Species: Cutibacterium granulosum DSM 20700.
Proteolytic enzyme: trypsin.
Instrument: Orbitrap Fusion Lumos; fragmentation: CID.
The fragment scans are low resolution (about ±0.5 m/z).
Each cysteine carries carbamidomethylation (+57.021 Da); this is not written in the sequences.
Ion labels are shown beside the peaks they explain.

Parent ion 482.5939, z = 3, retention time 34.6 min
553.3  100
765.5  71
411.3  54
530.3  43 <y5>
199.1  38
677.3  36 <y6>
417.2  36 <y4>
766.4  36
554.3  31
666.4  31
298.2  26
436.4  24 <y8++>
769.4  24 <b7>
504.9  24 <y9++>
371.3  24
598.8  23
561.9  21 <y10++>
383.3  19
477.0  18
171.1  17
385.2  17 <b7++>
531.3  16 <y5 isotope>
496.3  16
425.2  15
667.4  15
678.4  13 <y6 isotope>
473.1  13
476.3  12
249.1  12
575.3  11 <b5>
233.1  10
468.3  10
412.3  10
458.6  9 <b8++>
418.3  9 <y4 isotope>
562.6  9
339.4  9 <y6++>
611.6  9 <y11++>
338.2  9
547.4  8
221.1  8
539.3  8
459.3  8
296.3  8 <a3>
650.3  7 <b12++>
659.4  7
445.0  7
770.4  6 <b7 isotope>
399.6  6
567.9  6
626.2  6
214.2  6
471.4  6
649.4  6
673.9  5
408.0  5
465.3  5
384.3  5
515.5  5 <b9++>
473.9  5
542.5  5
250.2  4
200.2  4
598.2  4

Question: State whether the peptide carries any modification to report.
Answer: Yes, it bears cyclisation to pyroglutamate on the N-terminus.

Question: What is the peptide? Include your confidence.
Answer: [-17.0265]-QLVNHGHFLVNGK [near certain]

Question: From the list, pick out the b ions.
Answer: b5, b7, b8, b9 and b12.